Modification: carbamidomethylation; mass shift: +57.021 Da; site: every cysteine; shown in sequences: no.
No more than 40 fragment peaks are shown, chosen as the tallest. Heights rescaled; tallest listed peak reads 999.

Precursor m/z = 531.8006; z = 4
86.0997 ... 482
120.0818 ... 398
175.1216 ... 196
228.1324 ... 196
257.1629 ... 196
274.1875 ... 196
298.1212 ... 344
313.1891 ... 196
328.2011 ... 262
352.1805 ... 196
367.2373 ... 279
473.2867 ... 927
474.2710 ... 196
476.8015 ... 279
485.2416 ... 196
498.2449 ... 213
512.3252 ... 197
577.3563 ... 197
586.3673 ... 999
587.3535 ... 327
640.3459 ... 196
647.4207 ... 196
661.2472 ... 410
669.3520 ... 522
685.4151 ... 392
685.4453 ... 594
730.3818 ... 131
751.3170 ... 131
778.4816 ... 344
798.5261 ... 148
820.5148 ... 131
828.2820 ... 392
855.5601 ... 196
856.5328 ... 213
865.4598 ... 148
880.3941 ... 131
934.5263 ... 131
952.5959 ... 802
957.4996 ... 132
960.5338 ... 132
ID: LALQQDLTSMAPGLVIQAVR (90%)
Calculated mass: 2123.1773 Da
Error: -1.9 ppm
Matched intensity: 50%
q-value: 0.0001
Protein's organism: Homo sapiens
Measured neutral mass: 2123.173 Da
Residues the ladder does not order: L1-D6, L7-M10, P12-G13, Q17-A18
Explained peaks:
175.1216: y1
257.1629: y2-NH3
274.1875: y2
313.1891: internal ALQ
328.2011: y3-NH3
367.2373: internal PGLV
473.2867: y4
476.8015: y9 2+
485.2416: internal LQQD
512.3252: y10 2+
586.3673: y5
669.3520: b6
685.4453: y6
798.5261: y7
952.5959: y9

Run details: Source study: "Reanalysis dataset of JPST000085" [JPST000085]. Organism: Homo sapiens. Protein digestion was performed with trypsin. MS/MS acquired on TripleTOF 5600.